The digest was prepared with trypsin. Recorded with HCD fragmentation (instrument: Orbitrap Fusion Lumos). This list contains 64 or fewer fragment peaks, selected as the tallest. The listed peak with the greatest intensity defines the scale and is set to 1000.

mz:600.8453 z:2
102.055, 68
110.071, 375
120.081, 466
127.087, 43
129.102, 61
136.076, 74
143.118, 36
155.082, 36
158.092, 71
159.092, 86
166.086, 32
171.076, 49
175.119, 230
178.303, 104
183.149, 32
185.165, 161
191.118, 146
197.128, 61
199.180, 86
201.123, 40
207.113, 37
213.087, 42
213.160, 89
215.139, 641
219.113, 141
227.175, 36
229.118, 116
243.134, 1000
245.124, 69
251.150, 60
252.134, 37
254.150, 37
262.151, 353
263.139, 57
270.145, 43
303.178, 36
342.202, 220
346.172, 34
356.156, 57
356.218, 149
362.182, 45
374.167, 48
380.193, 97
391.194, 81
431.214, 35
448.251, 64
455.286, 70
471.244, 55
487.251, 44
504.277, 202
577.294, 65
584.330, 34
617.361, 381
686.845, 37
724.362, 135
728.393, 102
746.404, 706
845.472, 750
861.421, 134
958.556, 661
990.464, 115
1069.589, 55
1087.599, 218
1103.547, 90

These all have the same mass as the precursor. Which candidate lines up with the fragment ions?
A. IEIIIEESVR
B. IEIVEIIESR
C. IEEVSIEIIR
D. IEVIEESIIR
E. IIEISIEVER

B. Matches among the b and y ions: 6 for A, 13 for B, 5 for C, 9 for D and 5 for E.

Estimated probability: 99%
Fragment assignments: E immonium (102.06); y1-NH3 (158.09); y1 (175.12); int. IV-CO (185.17); int. II-CO (199.18); int. VE-CO (201.12); int. IV (213.16); a2 (215.14); int. II (227.18); int. VE (229.12); b2 (243.13); y2-NH3 (245.12); y2 (262.15); int. EIV (342.20); b3 (356.22); y3-NH3 (374.17); y3 (391.19); b4 (455.29); int. EIVE (471.24); y4-NH3 (487.25); y4 (504.28); b5 (584.33); y5 (617.36); y6-H2O (728.39); y6 (746.40); y7 (845.47); y8 (958.56); y9-H2O (1069.59); y9 (1087.60)